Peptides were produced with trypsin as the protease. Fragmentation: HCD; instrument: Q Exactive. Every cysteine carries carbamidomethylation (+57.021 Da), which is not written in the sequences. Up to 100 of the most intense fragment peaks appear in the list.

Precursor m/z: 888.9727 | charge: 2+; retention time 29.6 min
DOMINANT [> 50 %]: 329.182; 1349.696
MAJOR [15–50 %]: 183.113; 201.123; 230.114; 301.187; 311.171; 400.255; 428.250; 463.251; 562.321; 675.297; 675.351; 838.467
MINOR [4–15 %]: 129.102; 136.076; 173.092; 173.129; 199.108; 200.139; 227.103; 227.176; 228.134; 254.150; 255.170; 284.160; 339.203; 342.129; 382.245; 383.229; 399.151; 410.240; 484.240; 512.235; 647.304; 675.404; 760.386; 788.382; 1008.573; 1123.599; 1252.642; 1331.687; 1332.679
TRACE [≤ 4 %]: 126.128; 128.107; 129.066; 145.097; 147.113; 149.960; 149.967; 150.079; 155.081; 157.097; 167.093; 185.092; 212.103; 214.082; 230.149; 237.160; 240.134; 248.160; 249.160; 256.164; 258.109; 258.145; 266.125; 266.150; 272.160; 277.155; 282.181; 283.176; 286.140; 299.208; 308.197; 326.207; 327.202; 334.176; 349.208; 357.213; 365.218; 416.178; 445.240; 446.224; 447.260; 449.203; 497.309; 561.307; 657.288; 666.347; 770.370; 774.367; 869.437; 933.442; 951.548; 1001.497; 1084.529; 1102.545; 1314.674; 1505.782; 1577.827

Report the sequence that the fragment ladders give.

The precursor, m/z 888.9727 with charge state 2+, has neutral mass 1775.931 Da.

The y series is read from the C-terminus and starts from water plus a proton (19.018):
y1 147.113: +128.095 = K
y2 248.160: +101.047 = T
y3 349.208: +101.048 = T
y4 463.251: +114.043 = N
y5 562.321: +99.070 = V
y6 675.404: +113.083 = L/I
y7 838.467: +163.063 = Y
y8 951.548: +113.081 = L/I
y9 1008.573: +57.025 = G
y10 1123.599: +115.026 = D
y11 1252.642: +129.043 = E
y12 1349.696: +97.054 = P
y ion 1505.782: +156.086 = a gap that fits R, or G + V (order open)
End of the y ladder to MH+: 271.16 = an open gap

b ions: N-terminus first, starting mass one proton (1.007):
b2 201.123: +200.116 = a gap that fits L/I + S, or T + V (order open)
b3 272.160: +71.037 = A
b4 329.182: +57.022 = G
b5 428.250: +99.068 = V
b ion 1102.545: +674.295 = an open gap

Result: [gap 200.116]AGVPEDGLYLVNTTK, incomplete where a mass is shown. L = Leu or Ile.

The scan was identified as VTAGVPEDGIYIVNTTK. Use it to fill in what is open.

- VT: calculated 200.116, observed 200.116
Calculated mass 1775.931 Da; observed 1775.931 Da.

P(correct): 99%
Peak assignments: int(AG) at 129.066, y1-H2O+ at 129.102, immonium Y at 136.076, int(TA-CO) at 145.097, y1+ at 147.113, int(TA-H2O) at 155.081, int(GV) at 157.097, int(TA) at 173.092, a2+ at 173.129, b2-H2O+ at 183.113, int(PE-CO) at 199.108, b2+ at 201.123, int(TAG-H2O) at 212.103, int(PE) at 227.103, int(AGV) at 228.134, int(TAG) at 230.114, y2-H2O+ at 230.149, y2+ at 248.160, int(IY-CO) at 249.160, b3-H2O+ at 254.150, b3+ at 272.160, int(IY) at 277.155, int(DGI) at 286.140, a4+ at 301.187, b4-H2O+ at 311.171, int(IVN) at 327.202, b4+ at 329.182, int(GIY) at 334.176, int(PED) at 342.129, y3+ at 349.208, int(PEDG) at 399.151, a5+ at 400.255, b5-H2O+ at 410.240, b5+ at 428.250, y4-H2O+ at 445.240, y4-NH3+ at 446.224, int(GIYI) at 447.260, int(DGIY) at 449.203, y4+ at 463.251, int(PEDGI) at 512.235, y5+ at 562.321, y12-H2O++ at 666.347, int(PEDGIY) at 675.297, y12++ at 675.351, y6+ at 675.404, y7+ at 838.467, y8+ at 951.548, y9+ at 1008.573, b11-H2O+ at 1084.529, b11+ at 1102.545, y10+ at 1123.599, y11+ at 1252.642, y12-H2O+ at 1331.687, y12-NH3+ at 1332.679, y12+ at 1349.696, y14+ at 1505.782